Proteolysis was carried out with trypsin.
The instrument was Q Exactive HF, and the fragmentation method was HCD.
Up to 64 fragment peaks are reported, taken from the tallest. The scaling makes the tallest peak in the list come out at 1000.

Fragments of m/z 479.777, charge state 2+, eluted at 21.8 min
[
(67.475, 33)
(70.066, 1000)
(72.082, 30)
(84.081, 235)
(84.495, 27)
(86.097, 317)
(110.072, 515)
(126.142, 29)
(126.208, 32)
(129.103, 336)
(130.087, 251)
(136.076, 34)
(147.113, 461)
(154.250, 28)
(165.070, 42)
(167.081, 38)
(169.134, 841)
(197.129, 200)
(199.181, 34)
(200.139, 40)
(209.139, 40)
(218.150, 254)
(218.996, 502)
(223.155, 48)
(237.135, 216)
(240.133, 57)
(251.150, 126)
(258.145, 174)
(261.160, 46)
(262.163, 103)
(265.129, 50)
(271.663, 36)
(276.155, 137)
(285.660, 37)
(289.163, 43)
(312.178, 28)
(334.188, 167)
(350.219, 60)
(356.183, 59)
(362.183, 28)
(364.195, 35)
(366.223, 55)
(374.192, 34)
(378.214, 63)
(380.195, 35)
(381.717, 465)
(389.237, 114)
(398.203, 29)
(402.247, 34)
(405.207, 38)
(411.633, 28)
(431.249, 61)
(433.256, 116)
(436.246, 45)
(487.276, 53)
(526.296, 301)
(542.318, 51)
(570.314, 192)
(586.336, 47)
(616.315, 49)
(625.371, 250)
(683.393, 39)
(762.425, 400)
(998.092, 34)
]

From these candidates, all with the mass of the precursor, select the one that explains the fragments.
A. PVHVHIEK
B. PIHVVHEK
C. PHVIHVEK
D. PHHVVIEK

Candidate A.

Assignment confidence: secure
Annotation:
- immonium P, 70.066
- immonium V, 72.082
- immonium K-NH3, 84.081
- immonium L/I, 86.097
- immonium H, 110.072
- y1-H2O, 129.103
- y1-NH3, 130.087
- y1, 147.113
- a2, 169.134
- b2, 197.129
- internal VH-CO, 209.139
- internal HI-CO, 223.155
- internal VH, 237.135
- internal HI, 251.150
- y2-H2O, 258.145
- y2, 276.155
- b5²⁺, 285.660
- b3, 334.188
- internal VHI, 350.219
- internal HIE-H2O, 362.183
- internal HVH, 374.192
- internal HIE, 380.195
- y6²⁺, 381.717
- y3, 389.237
- y7²⁺, 431.249
- b4, 433.256
- internal HVHI, 487.276
- y4, 526.296
- a5, 542.318
- b5, 570.314
- y5, 625.371
- b6, 683.393
- y6, 762.425